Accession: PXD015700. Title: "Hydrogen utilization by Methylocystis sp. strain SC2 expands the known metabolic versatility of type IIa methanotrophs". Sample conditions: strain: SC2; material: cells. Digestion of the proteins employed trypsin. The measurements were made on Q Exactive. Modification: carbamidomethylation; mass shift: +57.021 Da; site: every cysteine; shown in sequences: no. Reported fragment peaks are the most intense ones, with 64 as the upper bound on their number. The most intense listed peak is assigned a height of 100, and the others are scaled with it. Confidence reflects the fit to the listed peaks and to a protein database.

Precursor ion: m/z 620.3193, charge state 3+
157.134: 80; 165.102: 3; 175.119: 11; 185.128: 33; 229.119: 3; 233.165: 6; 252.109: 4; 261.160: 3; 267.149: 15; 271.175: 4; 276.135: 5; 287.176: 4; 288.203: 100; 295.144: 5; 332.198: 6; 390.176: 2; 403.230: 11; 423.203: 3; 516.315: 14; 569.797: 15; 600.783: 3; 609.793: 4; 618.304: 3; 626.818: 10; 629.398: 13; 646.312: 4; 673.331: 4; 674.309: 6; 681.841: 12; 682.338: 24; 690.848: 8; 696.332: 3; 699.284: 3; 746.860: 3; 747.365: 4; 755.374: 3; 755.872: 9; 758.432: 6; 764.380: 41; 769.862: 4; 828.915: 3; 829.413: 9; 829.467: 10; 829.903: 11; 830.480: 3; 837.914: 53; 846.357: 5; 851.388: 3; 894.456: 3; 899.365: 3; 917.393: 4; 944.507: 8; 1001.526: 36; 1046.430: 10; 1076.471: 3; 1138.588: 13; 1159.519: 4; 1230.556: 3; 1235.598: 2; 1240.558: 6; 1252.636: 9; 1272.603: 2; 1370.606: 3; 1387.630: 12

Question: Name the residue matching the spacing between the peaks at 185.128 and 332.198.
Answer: Peak-to-peak difference 147.070; matches phenylalanine (F), residue mass 147.068.

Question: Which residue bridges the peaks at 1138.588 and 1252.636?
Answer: Taking the difference yields 114.048, in agreement with asparagine (N), residue mass 114.043.

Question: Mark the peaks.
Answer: y1 (175.12), y2 (288.20), y3 (403.23), y4 (516.32), y5 (629.40), y8 (944.51), y9 (1001.53), y10 (1138.59), y10^2+ (569.80), y11 (1252.64), y11^2+ (626.82), y12^2+ (690.85), y13^2+ (764.38), y14^2+ (837.91), y15^2+ (894.46), b2 (185.13), b3 (332.20), b11 (1230.56), y2-17 (271.18), y11-17 (1235.60), y11-17^2+ (618.30), y12-18^2+ (681.84), y12-17^2+ (682.34), y13-18^2+ (755.37), y13-17^2+ (755.87), y14-18^2+ (828.92), a2 (157.13), int LD (229.12), int LF-28 (233.17), int NH (252.11), int LF (261.16), int FF-28 (267.15), int FQ (276.14), int FF (295.14), int FQN (390.18), int FFQ (423.20)

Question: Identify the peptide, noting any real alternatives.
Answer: ALFFQNHGDAELLDLR
Chance of being right: 99%

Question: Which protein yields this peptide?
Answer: Host attachment protein (F7D13_10675, A0ABX6EJE5, Methylocystis rosea), residues 20 to 35; it is shared, with other genes numbering 1.

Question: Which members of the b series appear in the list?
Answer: b2, b3 and b11.

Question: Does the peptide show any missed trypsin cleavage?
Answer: No site was missed.